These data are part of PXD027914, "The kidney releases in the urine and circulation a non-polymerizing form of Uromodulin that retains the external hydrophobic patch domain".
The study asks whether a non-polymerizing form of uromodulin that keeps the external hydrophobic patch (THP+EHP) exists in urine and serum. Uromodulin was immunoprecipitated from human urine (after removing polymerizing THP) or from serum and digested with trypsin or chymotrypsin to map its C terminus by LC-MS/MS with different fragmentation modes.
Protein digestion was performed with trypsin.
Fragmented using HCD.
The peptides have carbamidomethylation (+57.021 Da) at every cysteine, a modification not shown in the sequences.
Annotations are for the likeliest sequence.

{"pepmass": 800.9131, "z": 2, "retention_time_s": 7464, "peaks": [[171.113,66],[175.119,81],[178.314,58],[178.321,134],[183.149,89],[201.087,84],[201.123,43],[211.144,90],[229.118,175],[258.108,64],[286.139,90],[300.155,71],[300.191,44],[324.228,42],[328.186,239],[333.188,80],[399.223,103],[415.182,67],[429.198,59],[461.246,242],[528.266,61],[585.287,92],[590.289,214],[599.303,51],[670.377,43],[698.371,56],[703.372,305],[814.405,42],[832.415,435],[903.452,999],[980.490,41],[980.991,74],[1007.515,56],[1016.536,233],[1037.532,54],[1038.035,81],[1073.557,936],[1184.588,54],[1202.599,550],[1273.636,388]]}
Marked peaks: [(175.119, "y1 +R"), (333.188, "y3 +SA"), (461.246, "y5 +GA"), (590.289, "y6 +E"), (703.372, "y7 +L"), (832.415, "y8 +E"), (903.452, "y9 +A"), (1016.536, "y10 +L"), (1073.557, "y11 +G"), (1202.599, "y12 +E"), (1273.636, "y13 +A"), (229.118, "b2 +LD"), (328.186, "b3 +V"), (399.223, "b4 +A"), (528.266, "b5 +E"), (585.287, "b6 +G"), (698.371, "b7 +L"), (814.405, "y8-H2O"), (1184.588, "y12-H2O"), (201.123, "a2"), (300.191, "a3"), (670.377, "a7"), (171.113, "internal VA"), (201.087, "internal AE"), (258.108, "internal AEG"), (286.139, "internal DVA"), (300.155, "internal VAE"), (415.182, "internal DVAE"), (429.198, "internal ELEG")]
Candidate peptides:
1. LDVAEGLAELEGASAR | fairly confident, 90%
2. LDVAEGLAELEGSAAR | doubtful, 5%
More than one peptide fits the precursor and some of the fragments.
Chemical formula: C67H113N19O26 | Theoretical neutral mass: 1599.8104 Da | Error: +0.8 ppm | Share of listed intensity explained: 88% | Bonds covered: 12 of 15 | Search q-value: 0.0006 | Neutral mass: 1599.812 Da | Order not fixed by the main ion series: L1-D2, G12-A13, S14-A15